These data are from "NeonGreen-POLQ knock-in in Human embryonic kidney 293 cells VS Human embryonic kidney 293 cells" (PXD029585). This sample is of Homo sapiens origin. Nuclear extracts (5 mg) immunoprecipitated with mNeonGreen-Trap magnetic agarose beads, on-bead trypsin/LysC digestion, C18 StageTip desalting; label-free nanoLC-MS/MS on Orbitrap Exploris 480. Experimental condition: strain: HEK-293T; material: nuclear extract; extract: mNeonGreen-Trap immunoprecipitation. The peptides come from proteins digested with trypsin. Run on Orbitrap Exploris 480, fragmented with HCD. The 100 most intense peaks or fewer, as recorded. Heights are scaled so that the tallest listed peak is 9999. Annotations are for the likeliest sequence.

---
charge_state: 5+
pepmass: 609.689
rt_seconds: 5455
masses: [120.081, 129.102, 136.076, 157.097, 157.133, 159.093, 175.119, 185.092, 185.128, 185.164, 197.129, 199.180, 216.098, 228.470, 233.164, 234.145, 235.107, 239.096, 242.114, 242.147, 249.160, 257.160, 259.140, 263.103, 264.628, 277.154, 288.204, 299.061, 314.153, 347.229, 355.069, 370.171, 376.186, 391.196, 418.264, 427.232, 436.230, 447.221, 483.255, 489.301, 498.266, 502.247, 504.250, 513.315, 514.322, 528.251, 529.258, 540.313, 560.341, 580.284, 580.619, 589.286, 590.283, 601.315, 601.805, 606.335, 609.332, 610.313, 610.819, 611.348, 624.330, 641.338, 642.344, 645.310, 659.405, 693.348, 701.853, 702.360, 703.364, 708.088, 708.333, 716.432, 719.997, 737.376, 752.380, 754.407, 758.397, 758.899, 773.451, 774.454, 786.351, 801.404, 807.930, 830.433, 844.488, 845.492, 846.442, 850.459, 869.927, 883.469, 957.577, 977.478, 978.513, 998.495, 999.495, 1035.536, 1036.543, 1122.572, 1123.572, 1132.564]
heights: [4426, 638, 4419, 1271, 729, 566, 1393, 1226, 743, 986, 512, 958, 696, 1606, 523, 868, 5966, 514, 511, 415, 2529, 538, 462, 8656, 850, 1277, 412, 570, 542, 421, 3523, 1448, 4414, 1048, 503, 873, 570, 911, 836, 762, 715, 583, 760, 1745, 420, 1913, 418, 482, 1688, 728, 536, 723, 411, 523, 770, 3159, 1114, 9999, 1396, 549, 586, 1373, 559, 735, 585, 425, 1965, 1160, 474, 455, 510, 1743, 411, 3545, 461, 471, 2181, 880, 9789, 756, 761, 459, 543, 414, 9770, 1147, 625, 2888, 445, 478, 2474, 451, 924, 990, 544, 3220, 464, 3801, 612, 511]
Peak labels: immonium F = 120.081, y1 = 175.119, b2 = 216.098, b4-NH3++ = 235.107, y4++ = 264.628, y3 = 391.196, y4 = 528.251, y4 iso1 = 529.258, y14+++ = 580.284, y14+++ iso1 = 580.619, y5 = 641.338, y5 iso1 = 642.344, y6 = 754.407, b7 = 786.351, y13++ = 801.404, y14++ = 869.927, y7 = 883.469, y8 = 998.495, y8 iso1 = 999.495
Best hit: SQNRNGEFELMHVDEFIDELLHSER - high
Modifications: none; Elemental formula: C130H198N38O45S; Bond coverage: 11 of 24; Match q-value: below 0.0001; Source protein: Pre-mRNA-splicing factor 38A (PRPF38A, Q8NAV1); Organism: Homo sapiens; Order taken from the database: S1-Q2, N3-E7, F8-M11, V13-I17, S23-E24
Looks chimeric with: DFLAGGVAAAISK (2+, m/z 610.34): y2 = 234.145, b2 = 263.103, y3 = 347.229, b3 = 376.186, y4 = 418.264, b4 = 447.221, y5 = 489.301, b5 = 504.250, y6 = 560.341, y8 = 716.432, y9 = 773.451, y10 = 844.488, y11 = 957.577